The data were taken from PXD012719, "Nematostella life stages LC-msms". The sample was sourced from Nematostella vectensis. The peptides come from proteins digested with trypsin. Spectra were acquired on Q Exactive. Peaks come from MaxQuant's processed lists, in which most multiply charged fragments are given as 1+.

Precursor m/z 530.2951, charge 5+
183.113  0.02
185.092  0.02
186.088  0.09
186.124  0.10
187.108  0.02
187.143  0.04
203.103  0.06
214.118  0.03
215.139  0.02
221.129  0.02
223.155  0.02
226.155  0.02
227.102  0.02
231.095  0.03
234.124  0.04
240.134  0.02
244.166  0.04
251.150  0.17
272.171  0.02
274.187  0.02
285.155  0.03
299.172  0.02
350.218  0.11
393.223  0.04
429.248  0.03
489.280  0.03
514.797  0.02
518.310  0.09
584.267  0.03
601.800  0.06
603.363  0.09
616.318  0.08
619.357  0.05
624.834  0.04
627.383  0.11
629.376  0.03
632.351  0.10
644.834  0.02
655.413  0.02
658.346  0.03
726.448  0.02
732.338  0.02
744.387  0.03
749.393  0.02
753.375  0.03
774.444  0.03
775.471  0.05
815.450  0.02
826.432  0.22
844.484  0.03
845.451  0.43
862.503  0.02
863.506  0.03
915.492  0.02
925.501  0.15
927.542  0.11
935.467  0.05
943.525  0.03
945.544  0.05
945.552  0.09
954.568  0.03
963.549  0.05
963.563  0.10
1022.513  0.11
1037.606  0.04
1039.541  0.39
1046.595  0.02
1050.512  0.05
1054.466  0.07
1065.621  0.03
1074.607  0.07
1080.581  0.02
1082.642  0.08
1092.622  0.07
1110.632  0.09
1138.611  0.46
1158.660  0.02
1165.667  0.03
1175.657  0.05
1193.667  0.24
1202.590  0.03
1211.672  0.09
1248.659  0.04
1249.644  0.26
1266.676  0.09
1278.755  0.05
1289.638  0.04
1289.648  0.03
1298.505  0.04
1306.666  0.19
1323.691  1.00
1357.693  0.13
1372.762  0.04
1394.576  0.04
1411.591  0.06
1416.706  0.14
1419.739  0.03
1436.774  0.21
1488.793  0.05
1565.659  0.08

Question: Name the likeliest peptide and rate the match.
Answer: LHVKPSISTFTLGQVNVH(+57.02)NPFVR (prob. 90%)

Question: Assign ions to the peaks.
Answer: 185.092 internal PS | 186.088 internal GQ | 186.124 internal VN-CO | 187.143 internal TL-CO | 214.118 internal VN | 215.139 internal TL | 223.155 a2 | 226.155 internal KP | 251.150 b2 | 274.187 y2 | 285.155 internal GQV | 299.172 internal LGQ | 350.218 b3 | 518.310 y4 | 632.351 y5 | 826.432 y6 | 845.451 y22^3 | 925.501 y7 | 945.552 b9-H2O | 963.563 b9 | 1022.513 y8-NH3 | 1039.541 y8 | 1082.642 a10 | 1092.622 b10-H2O | 1110.632 b10 | 1138.611 y9 | 1193.667 b11-H2O | 1211.672 b11 | 1249.644 y10-NH3 | 1266.676 y10 | 1306.666 y11-NH3 | 1323.691 y11 | 1419.739 y12-NH3 | 1436.774 y12

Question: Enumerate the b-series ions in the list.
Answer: b2, b3, b9, b10 and b11.

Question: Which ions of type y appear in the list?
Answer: y2, y4, y5, y6, y7, y8, y9, y10, y11, y12 and y22.